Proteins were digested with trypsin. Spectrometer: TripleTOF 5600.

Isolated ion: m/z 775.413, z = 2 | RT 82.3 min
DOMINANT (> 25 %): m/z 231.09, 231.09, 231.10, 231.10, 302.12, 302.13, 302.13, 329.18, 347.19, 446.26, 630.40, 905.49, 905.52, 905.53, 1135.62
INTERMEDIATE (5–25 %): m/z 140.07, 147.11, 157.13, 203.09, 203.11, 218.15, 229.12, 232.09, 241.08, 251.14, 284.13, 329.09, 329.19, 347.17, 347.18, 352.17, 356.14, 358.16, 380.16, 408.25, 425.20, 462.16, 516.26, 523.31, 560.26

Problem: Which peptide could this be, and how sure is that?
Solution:
- TEALTEFQAIVEAK, secure, 99%

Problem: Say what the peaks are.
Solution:
mz,ion
203.11,a(2)
231.10,b(2)
302.13,b(3)
329.18,y(3)-H2O
347.19,y(3)
446.26,y(4)
516.26,b(5)
905.52,y(8)
1135.62,y(10)